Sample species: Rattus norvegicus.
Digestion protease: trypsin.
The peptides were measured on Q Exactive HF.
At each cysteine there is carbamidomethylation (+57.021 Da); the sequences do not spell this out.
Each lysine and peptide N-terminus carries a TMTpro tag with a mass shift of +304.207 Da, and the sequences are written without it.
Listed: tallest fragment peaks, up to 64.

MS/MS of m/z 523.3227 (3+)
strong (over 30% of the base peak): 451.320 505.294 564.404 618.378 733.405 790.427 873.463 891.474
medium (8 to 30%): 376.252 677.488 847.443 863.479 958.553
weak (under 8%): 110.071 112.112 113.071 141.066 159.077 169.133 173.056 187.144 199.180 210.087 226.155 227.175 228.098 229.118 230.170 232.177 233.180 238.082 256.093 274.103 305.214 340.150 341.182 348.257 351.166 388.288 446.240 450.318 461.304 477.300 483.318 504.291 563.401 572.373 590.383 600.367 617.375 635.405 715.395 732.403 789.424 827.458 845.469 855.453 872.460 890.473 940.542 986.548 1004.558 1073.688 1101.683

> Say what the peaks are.
y1 +K at 451.320 | y2 +L at 564.404 | y3 +I at 677.488 | b1 +A at 376.252 | b2 +E at 505.294 | b3 +L at 618.378 | b4 +D at 733.405 | b5 +G at 790.427 | b6 +T at 891.474 | b7 +I at 1004.558 | b3-H2O at 600.367 | b4-H2O at 715.395 | b6-H2O at 873.463 | b7-H2O at 986.548 | a1 at 348.257 | a2 at 477.300 | a3 at 590.383 | a6 at 863.479 | internal GT-H2O at 141.066 | internal GT at 159.077 | internal DG at 173.056 | internal IL-CO at 199.180 | internal IL at 227.175 | internal LD at 229.118 | internal DGT-H2O at 256.093 | internal DGT at 274.103 | cleaved tag at 305.214

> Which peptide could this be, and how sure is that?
{"AELDGTILK": "99%"}

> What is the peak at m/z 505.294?
Assignment for m/z 505.294: b2, i.e. the first 2 residues (AE), charge 1+.

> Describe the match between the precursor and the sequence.
The calculated m/z comes out at 523.3232, for an error of -1.0 ppm.

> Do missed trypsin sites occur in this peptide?
No, none.

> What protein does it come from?
Paraspeckle component 1 (Pspc1, Q4KLH4), residues 134 to 142.